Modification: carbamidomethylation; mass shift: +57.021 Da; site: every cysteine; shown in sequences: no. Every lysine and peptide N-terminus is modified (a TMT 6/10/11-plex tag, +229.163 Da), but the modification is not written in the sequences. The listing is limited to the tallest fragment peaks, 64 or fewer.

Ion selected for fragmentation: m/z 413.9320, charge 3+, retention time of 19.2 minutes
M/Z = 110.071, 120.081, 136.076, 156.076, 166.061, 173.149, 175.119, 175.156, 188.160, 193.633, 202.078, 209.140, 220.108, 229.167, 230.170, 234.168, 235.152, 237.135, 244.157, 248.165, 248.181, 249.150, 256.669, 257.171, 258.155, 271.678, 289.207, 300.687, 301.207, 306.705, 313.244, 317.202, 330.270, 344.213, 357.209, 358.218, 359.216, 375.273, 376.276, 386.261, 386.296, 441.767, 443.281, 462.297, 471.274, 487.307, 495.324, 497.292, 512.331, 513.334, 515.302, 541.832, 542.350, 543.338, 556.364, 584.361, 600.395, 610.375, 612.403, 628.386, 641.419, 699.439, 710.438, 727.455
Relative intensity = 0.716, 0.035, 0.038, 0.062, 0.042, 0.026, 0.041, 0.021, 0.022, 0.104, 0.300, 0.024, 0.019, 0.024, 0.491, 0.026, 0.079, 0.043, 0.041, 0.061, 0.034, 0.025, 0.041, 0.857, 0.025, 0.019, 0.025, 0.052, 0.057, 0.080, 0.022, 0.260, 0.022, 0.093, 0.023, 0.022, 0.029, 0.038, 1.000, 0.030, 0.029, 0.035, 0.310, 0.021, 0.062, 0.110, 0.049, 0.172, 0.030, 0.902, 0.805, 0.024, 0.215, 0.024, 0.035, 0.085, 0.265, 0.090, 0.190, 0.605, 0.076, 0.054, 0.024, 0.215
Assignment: SPTIVHK [strong, 95%]
Chemical formula: C51[13C]8H100N12[15N]2O14
Monoisotopic mass: 1238.7753 Da
Mass error: -0.9 ppm
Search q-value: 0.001
Protein match: Aldehyde dehydrogenase (EU348_03495, A0A411DIY8)
Residues: 222-228
Stretches of unproven order: P2-T3
Assignments: 110.071: immonium H, 209.140: internal VH-CO, 230.170: intact tag, 237.135: internal VH, 257.171: y2++, 289.207: a1, 306.705: y3++, 317.202: b1, 376.276: y1, 386.261: a2, 462.297: y6++, 487.307: a3, 495.324: y2-H2O, 497.292: b3-H2O, 513.334: y2, 515.302: b3, 600.395: a4, 610.375: b4-H2O, 612.403: y3, 628.386: b4, 727.455: b5

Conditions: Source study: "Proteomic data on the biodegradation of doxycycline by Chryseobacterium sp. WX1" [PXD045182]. In terms of species, the sample is from Chryseobacterium sp. P567. Sample conditions: strain: WX1; material: cells; time: 24 h; medium: doxycycline degradation medium. The digesting enzyme was trypsin. The instrument was Orbitrap Exploris 480, and the fragmentation method was HCD.